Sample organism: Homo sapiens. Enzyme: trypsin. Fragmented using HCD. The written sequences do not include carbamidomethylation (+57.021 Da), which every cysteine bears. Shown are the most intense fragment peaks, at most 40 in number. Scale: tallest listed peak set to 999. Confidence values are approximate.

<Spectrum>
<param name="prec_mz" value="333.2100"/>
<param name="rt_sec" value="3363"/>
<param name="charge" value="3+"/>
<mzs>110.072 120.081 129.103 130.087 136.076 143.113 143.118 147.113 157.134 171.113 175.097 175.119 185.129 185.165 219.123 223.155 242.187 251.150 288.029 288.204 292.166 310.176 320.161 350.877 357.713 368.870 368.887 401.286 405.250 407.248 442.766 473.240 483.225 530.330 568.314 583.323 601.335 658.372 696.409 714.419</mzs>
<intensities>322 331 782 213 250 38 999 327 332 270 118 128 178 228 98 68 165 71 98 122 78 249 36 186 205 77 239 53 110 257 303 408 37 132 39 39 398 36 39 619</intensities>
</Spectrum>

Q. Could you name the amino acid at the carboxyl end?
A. K, that is, lysine.

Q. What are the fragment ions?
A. 147.11 -> y1+; 310.18 -> y2+; 473.24 -> y3+; 601.34 -> y4+; 714.42 -> y5+; 357.71 -> y5++; 407.25 -> y6++; 442.77 -> y7++; 185.13 -> b2+; 129.10 -> y1-H2O+; 130.09 -> y1-NH3+; 292.17 -> y2-H2O+; 583.32 -> y4-H2O+; 157.13 -> a2+; 143.12 -> internal AV-CO; 171.11 -> internal AV; 242.19 -> internal LK; 405.25 -> internal LKY; 568.31 -> internal LKYY; 136.08 -> immonium Y

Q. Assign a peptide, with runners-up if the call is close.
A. LAVLKYYK, probable, 90%

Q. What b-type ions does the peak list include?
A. b2.

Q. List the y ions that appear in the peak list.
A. y1, y2, y3, y4, y5, y6 and y7.

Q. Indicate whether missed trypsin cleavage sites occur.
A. 1; cleavage was missed after K5.

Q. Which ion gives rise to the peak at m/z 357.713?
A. Identity of m/z 357.713: y5++ - the last 5 residues (LKYYK), charge 2+.